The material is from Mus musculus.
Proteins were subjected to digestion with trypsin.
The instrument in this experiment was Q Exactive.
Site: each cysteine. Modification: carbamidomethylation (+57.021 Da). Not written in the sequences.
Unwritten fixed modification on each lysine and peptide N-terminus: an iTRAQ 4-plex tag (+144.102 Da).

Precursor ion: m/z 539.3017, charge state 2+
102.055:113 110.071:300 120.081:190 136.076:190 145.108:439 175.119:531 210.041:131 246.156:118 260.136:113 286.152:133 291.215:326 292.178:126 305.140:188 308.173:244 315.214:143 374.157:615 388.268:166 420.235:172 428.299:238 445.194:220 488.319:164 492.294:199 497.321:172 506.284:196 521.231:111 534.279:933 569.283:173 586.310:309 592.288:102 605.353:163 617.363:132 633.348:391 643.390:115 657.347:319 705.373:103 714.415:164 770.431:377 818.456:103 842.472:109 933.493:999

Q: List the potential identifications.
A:
1. YIAPWQR | very high, 99%

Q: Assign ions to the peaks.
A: 136.076 (immonium Y), 145.108 (intact tag), 175.119 (y1+), 286.152 (y2-NH3+), 308.173 (b1+), 492.294 (b3+), 569.283 (y4-NH3+), 586.310 (y4+), 657.347 (y5+), 770.431 (y6+)